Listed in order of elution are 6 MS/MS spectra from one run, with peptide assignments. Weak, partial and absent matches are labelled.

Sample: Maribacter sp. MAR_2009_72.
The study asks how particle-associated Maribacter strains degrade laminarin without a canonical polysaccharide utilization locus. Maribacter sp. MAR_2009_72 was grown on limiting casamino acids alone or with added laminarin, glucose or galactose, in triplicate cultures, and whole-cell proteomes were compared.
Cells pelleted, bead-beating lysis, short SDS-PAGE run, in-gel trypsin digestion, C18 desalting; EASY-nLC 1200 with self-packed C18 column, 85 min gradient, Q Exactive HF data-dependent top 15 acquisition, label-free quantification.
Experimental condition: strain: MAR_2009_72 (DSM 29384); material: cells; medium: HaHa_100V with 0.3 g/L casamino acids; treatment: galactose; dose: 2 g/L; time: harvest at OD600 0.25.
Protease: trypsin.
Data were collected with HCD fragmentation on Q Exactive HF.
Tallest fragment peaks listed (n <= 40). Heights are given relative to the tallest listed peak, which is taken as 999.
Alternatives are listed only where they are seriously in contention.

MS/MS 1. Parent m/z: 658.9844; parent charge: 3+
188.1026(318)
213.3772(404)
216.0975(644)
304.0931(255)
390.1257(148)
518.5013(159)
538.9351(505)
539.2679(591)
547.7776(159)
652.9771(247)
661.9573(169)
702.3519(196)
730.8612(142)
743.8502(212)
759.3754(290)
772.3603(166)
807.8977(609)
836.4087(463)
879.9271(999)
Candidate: unassigned

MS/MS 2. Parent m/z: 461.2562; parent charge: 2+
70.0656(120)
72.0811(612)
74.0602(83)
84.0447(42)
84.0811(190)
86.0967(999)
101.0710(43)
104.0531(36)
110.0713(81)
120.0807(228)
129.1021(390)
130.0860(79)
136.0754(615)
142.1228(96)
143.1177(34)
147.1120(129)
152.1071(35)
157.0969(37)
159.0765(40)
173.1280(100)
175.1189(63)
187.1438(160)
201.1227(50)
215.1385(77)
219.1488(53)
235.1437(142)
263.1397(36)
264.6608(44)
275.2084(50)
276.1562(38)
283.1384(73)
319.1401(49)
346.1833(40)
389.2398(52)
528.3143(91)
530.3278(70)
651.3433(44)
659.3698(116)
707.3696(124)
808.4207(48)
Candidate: LTGNFLEK [fairly high]
Modified residues: none; Bonds covered: 5 of 7
Fragment annotation:
147.1120  y_1
276.1562  y_2
389.2398  y_3
707.3696  y_6
808.4207  y_7
215.1385  b_2
129.1021  y_1-H2O
130.0860  y_1-NH3
187.1438  a_2
319.1401  internal-GNF
74.0602  imm T
84.0447  imm E-H2O
84.0811  imm K-NH3
86.0967  imm L/I
120.0807  imm F

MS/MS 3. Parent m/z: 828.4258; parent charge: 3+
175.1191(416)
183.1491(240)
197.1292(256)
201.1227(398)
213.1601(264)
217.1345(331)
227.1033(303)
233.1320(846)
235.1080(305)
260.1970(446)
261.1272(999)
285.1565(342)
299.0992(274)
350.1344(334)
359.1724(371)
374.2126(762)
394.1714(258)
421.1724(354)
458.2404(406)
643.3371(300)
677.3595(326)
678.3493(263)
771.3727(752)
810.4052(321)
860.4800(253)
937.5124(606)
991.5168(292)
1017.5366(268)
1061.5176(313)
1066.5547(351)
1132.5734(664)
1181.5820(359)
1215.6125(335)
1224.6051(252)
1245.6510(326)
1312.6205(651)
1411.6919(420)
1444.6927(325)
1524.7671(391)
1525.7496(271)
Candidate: M[+15.9949]LLQPFNVLVMDEPTNHLDIK [high]
Modified residues: oxidation on M1; Bonds covered: 10 of 20
Fragment annotation:
260.1970  y_2
937.5124  y_8
1066.5547  y_9
1181.5820  y_10
1312.6205  y_11
1411.6919  y_12
1524.7671  y_13
991.5168  y_17^2
261.1272  b_2
374.2126  b_3
197.1292  b_2-CH4SO
233.1320  a_2
359.1724  internal-PFN
458.2404  internal-PFNV

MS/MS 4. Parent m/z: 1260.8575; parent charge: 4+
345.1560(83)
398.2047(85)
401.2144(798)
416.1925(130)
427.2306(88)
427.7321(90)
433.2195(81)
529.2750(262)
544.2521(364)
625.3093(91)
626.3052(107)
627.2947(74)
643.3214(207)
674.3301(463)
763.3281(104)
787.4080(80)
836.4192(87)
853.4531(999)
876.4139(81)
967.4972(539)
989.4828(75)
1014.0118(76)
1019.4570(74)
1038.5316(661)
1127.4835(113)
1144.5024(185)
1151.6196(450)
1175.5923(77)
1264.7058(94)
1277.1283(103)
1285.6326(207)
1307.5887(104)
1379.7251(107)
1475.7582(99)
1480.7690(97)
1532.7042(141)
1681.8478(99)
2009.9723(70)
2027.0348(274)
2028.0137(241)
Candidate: unassigned

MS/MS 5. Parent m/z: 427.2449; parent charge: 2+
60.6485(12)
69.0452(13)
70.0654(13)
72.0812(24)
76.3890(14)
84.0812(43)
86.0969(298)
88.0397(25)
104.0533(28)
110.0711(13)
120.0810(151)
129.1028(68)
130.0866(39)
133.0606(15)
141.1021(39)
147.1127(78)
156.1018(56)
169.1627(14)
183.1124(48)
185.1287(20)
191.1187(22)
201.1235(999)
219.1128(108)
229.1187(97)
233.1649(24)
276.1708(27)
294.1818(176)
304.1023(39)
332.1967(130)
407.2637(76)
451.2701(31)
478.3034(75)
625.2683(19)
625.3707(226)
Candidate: DIFALFK [fairly high]
Modified residues: none; Bonds covered: 5 of 6
Fragment annotation:
147.1127  y_1
294.1818  y_2
407.2637  y_3
478.3034  y_4
625.3707  y_5
229.1187  b_2
129.1028  y_1-H2O
130.0866  y_1-NH3
276.1708  y_2-H2O
88.0397  a_1
201.1235  a_2
185.1287  internal-AL
191.1187  internal-FA-CO
219.1128  internal-FA
332.1967  internal-IFA
84.0812  imm K-NH3
86.0969  imm L/I
120.0810  imm F

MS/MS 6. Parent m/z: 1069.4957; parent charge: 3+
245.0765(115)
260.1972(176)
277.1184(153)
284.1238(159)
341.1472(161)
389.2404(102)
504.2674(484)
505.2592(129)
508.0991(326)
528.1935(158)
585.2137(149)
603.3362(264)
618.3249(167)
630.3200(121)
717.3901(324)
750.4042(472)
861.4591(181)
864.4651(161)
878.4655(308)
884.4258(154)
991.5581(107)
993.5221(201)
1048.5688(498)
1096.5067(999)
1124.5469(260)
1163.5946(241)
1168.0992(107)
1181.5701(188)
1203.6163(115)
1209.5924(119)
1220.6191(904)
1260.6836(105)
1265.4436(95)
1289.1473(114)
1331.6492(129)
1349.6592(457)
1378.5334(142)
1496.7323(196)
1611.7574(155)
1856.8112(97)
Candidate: GKFGDIVFEM[+15.9949]GPADDDFEGDGLQFVDEIK [low]; GKFGDIVFEMGP[+15.9949]ADDDFEGDGLQFVDEIK [very low]
The peaks do not settle the modification site.
Fragment annotation, taking the likeliest candidate:
260.1972  y_2
389.2404  y_3
504.2674  y_4
603.3362  y_5
750.4042  y_6
878.4655  y_7
991.5581  y_8
1048.5688  y_9
1163.5946  y_10
1220.6191  y_11
1349.6592  y_12
1496.7323  y_13
1611.7574  y_14
618.3249  b_6
717.3901  b_7
864.4651  b_8
1331.6492  y_12-H2O
245.0765  internal-DE
277.1184  internal-FE
284.1238  internal-PAD
341.1472  internal-GPAD